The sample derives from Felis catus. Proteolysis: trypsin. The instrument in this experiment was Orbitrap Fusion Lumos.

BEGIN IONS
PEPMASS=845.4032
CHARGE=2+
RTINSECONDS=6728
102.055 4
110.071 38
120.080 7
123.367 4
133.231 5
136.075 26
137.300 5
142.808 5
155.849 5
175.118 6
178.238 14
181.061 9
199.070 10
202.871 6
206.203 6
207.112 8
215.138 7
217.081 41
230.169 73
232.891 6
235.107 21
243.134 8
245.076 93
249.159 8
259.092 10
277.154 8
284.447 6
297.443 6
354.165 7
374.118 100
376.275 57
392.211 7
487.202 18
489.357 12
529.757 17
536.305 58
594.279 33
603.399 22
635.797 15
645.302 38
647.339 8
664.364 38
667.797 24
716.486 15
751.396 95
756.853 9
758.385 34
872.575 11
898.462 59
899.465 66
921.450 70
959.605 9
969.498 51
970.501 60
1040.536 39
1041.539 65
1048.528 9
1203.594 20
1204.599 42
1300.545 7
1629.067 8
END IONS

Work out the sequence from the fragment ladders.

Precursor m/z 845.4032, charge 2+, neutral mass 1688.792 Da.

y series, reading in from the C-terminus, initial value water plus a proton (19.018):
y1 376.275: +357.257 = K(+229.16)
y2 536.305: +160.030 = C(+57.02)
y3 664.364: +128.059 = Q
y4 751.396: +87.032 = S
y5 898.462: +147.066 = F
y6 969.498: +71.036 = A
y7 1040.536: +71.038 = A
y8 1203.594: +163.058 = Y
From the final y ion to the full peptide (MH+): 486.21 = residues not identified by this step

Reading the b ions from the N-terminus, with a proton (1.007) as the start:
b2 245.076: +244.069 = a gap (could be D + E, or M(+15.99) + P, in either order)
b3 374.118: +129.042 = E
b4 487.202: +113.084 = L/I

Together the steps give <244.069>ELYAAFSQC(+57.02)K(+229.16), with each open stretch written as its mass. Leu and Ile weigh the same, so both are written L.

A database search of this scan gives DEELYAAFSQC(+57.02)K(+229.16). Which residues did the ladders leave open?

- DE: calculated 244.070, observed 244.069
Total: 1688.792 Da calculated, 1688.792 Da from the precursor.

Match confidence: 99%
Annotated peaks: 102.055 [imm. E], 120.080 [imm. F], 136.075 [imm. Y], 207.112 [int(YA-CO)], 215.138 [int(EL-CO)], 217.081 [a2], 230.169 [whole tag], 235.107 [int(YA)], 243.134 [int(EL)], 245.076 [b2], 249.159 [int(LY-CO)], 259.092 [int(EE)], 277.154 [int(LY)], 374.118 [b3], 376.275 [y1], 487.202 [b4], 536.305 [y2], 647.339 [y3-NH3], 664.364 [y3], 751.396 [y4], 898.462 [y5], 899.465 [y5 M+1], 969.498 [y6], 970.501 [y6 M+1], 1040.536 [y7], 1203.594 [y8]